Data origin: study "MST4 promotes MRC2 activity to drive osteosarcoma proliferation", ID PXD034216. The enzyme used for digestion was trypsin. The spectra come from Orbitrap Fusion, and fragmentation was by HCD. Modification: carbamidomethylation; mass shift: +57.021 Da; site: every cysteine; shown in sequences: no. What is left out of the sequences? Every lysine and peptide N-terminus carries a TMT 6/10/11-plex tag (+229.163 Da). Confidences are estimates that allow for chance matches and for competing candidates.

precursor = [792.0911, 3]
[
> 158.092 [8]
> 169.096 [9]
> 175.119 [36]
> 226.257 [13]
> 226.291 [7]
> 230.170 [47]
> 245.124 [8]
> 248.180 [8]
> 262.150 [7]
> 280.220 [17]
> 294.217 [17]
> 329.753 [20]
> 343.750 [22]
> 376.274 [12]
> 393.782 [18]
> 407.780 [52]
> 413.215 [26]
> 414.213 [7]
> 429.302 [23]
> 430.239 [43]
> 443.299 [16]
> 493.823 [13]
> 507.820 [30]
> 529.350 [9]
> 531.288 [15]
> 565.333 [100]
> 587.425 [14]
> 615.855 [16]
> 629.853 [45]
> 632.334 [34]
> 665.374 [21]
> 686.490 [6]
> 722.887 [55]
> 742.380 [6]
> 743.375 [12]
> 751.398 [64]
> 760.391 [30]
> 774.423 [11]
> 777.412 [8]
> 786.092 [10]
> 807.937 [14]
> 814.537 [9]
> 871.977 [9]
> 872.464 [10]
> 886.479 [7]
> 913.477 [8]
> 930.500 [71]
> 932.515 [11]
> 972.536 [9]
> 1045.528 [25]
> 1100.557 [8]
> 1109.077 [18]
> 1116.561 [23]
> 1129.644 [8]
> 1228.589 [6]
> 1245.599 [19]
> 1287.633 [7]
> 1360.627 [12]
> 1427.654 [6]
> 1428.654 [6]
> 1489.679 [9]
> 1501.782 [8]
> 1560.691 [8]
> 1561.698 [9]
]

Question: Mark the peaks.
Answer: 565.333: b6^2; 930.500: y9; 751.398: b10^2; 722.887: b9^2; 407.780: b3^2; 230.170: cleaved tag; 629.853: b7^2; 430.239: y4; 175.119: y1; 632.334: y6; 760.391: y7; 507.820: b5^2; 413.215: y4-17; 1045.528: y10; 1116.561: y11; 343.750: b2^2; 665.374: b8^2; 1245.599: y12; 294.217: b1^2; 443.299: b4^2; 531.288: y5; 807.937: b11^2; 587.425: b1; 743.375: y7-17; 1360.627: y13; 786.092: prec-18^3; 871.977: b12^2; 1561.698: y15 M+1; 1489.679: y14; 169.096: int PA; 1560.691: y15; 913.477: y9-17; 1129.644: b6; 1501.782: b10; 245.124: y2-17; 158.092: y1-17; 262.150: y2; 1228.589: y12-17; 686.490: b2; 742.380: y7-18

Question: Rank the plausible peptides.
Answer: KVQAEDEAN[Deamidated]GLQTTPASR (prob. 99%)

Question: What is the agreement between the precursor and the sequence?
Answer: The calculated m/z is 792.0920, so the error is -1.1 ppm.

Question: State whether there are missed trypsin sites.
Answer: It contains 1, located after K1.

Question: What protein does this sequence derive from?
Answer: CAP-Gly domain-containing linker protein 1 (CLIP1, P30622), residues 127 to 144.